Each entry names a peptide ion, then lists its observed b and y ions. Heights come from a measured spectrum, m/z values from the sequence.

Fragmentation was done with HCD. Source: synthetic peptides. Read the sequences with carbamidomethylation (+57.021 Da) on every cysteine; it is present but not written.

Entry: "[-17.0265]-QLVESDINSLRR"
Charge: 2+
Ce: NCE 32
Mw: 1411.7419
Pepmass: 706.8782
mz_array: [175.1190,225.1234,324.1918,331.2201,379.7352,437.2487,453.2344,480.7647,531.3362,540.2664,545.2860,594.8202,655.2933,1238.6376]
intensity_array: [280,20,190,30,1000,40,90,430,20,30,50,50,40,100]
annotation: ["y1","b2","b3","y2","y6^2+","y7^2+","b4","y8^2+","y4","b5","y9^2+","y10^2+","b6","b11"]

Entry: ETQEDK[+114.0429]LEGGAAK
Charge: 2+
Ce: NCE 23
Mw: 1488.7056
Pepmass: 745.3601
mz_array: [147.1128,218.1499,289.1870,359.1561,403.2299,488.1987,532.2725,603.2256,630.3149,645.3566,680.8388,845.3635,887.4945,958.4476,1002.5214,1087.4902,1131.5641,1259.6227,1272.5702,1343.6074]
intensity_array: [340,400,120,160,730,230,740,220,1000,720,350,210,590,360,780,350,720,150,230,230]
annotation: ["y1","y2","y3","b3","y5","b4","y6","b5","y11^2+","y7","y12^2+","b6","y8","b7","y9","b8","y10","y11","b11","b12"]

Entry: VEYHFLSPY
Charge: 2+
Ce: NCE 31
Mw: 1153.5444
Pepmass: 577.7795
mz_array: [182.0812,229.1183,279.1339,366.1660,438.7162,487.2425,529.2405,676.3090,789.3930,876.4250,926.4407]
intensity_array: [30,50,1000,110,10,40,110,170,120,250,10]
annotation: ["y1","b2","y2","y3","b7^2+","b8^2+","b4","b5","b6","b7","y7"]

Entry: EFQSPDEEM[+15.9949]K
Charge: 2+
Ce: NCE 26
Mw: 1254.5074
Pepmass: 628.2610
mz_array: [147.1128,277.1183,294.1482,382.6602,405.1768,423.1908,426.1762,490.2055,492.2089,552.2334,563.7397,667.2603,764.3131,833.3312,851.3452,962.3738,979.4037]
intensity_array: [50,90,80,130,130,50,40,130,60,60,30,60,1000,50,770,150,150]
annotation: ["y1","b2","y2","y6^2+","b3","y3","y7^2+","y8^2+","b4","y4","y9^2+","y5","y6","b7","y7","b8","y8"]